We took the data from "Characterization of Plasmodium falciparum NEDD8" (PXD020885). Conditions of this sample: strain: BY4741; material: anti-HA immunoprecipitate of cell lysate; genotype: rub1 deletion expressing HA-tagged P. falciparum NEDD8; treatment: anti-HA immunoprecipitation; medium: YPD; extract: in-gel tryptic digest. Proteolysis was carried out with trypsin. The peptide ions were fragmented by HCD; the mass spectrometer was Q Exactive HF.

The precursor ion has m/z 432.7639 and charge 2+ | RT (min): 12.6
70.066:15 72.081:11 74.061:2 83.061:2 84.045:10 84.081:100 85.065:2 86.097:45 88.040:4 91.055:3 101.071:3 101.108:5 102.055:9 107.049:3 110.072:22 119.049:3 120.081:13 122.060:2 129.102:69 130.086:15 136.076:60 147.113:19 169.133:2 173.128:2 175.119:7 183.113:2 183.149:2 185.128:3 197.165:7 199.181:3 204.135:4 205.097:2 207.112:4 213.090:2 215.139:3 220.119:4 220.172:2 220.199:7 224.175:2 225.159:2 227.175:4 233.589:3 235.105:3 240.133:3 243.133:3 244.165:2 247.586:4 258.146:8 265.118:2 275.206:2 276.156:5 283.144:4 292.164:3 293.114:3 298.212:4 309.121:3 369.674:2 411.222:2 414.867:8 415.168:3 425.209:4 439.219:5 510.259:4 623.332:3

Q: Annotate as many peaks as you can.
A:
m/z 84.081: imm. K-NH3
m/z 129.102: y1-H2O
m/z 136.076: imm. Y
m/z 86.097: imm. L/I
m/z 147.113: y1
m/z 130.086: y1-NH3
m/z 84.045: imm. E-H2O
m/z 102.055: imm. E
m/z 258.146: y2-H2O
m/z 276.156: y2
m/z 101.108: a1
m/z 439.219: y3
m/z 298.212: int. LLA
m/z 510.259: y4
m/z 623.332: y5
m/z 225.159: b2-NH3
m/z 224.175: b2-H2O

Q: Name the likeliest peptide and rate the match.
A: KLLAYEK
Match confidence: 0.99

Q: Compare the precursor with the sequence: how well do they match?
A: +1.8 ppm, based on a calculated m/z of 432.7631.